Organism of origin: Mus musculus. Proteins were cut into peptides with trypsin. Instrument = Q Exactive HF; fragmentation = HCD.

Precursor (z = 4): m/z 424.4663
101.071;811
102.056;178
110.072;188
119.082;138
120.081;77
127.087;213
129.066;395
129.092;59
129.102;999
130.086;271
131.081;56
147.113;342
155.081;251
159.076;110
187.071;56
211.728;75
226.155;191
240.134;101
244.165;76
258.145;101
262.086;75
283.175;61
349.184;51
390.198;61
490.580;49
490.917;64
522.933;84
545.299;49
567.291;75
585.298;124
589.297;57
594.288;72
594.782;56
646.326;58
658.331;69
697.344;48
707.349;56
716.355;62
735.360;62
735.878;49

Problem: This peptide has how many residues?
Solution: Length: 16 residues.

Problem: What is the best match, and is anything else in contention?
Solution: GAPGPKGEERPTQNEK, 99%

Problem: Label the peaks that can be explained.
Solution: 147.11 (y1) | 390.20 (y3) | 716.36 (y6) | 594.29 (y10^2) | 658.33 (y11^2) | 735.36 (y13^2) | 490.58 (y13^3) | 522.93 (y14^3) | 129.07 (b2) | 589.30 (b12^2) | 129.10 (y1-H2O) | 130.09 (y1-NH3) | 258.15 (y2-H2O) | 101.07 (a2) | 127.09 (internal PG-CO) | 155.08 (internal PG) | 159.08 (internal GE-CO) | 187.07 (internal GE) | 226.16 (internal PK) | 283.18 (internal GPK) | 102.06 (Imm-E) | 490.92 (y13^3 M+1)

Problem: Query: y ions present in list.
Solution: y1, y3, y6, y10, y11, y13 and y14.

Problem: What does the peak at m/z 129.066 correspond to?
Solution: The ion at m/z 129.066 is b2, corresponding to the first 2 residues (GA), charge 1+.

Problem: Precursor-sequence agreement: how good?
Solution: The deviation from the calculated m/z of 424.4669 is -1.3 ppm.